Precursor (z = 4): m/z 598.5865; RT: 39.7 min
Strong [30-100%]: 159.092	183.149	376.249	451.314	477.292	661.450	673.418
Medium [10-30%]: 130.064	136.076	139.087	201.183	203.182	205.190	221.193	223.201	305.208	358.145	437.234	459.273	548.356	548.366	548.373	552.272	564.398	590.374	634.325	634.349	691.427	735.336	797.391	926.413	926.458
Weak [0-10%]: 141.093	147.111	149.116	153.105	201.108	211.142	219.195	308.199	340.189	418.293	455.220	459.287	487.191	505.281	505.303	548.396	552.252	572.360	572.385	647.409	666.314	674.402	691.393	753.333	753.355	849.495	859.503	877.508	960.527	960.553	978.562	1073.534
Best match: (+304.21)-ATLTWTPPLEDGGSPIK(+304.21)
Probability correct: 99%
Chemical formula: C95[13C]14H175N25[15N]2O32
Precursor error: -5.8 ppm
Share of listed intensity explained: 49%
Species: Felis catus
Annotated peaks: y1 at 451.314, b1 at 376.249, y3 at 661.450, immonium W at 159.092, int(PL-CO) at 183.149, b2 at 477.292, b4-H2O at 673.418, b4 at 691.427, y2 at 564.398, intact tag at 305.208, b3 at 590.374, int(PPLE) at 437.234, b2-H2O at 459.287, y7-NH3 at 960.527, int(PL) at 211.142, b5 at 877.508, b3-H2O at 572.360, b5-H2O at 859.503, b6-H2O at 960.553, b6 at 978.562

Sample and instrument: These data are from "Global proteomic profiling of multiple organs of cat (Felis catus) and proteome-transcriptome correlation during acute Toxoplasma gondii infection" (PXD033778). The material is from Felis catus. The sample: time: 7 days post-infection. Peptides were produced with trypsin as the protease. Spectrometer: TripleTOF 5600.